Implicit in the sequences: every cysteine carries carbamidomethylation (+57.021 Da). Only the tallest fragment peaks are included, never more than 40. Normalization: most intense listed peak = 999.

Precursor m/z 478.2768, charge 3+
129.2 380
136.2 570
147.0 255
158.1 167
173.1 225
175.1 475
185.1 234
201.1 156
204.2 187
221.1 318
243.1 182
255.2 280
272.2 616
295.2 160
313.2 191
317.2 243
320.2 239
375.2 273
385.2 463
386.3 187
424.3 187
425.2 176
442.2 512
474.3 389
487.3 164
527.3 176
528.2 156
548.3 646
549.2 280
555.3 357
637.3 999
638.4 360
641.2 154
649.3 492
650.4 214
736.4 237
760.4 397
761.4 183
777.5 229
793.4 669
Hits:
- KAIEITQTYLPR 99%
Elemental formula: C65H109N17O19; Theoretical neutral mass: 1431.8086 Da; Matched intensity: 50%; Bond coverage: 9 of 11; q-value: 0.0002; Protein: Methyltransferase type 11 (Tery_3753, Q10Y69); Protein positions: 1436-1447; Protein's organism: Trichodesmium erythraeum; Order not shown by the fragments: K1-I3
Matched peaks:
- 136.2: imm Y
- 158.1: y(1)-NH3
- 175.1: y(1)
- 255.2: y(2)-NH3
- 272.2: y(2)
- 295.2: b(3)-H2O
- 313.2: b(3)
- 320.2: b(6)-NH3^2+ or b(6)-H2O^2+
- 385.2: y(3)
- 424.3: b(4)-H2O
- 442.2: b(4)
- 487.3: y(8)-H2O^2+
- 527.3: a(5)
- 548.3: y(4)
- 549.2: y(4) 13C
- 555.3: b(5)
- 649.3: y(5)
- 650.4: y(5) 13C
- 777.5: y(6)

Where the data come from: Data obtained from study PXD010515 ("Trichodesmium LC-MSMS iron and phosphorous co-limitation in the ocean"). organism=Trichodesmium erythraeum IMS101. Protein cleavage by trypsin. The spectra were recorded on Orbitrap Fusion. Low-resolution MS/MS; allow 0.5 m/z on fragment masses.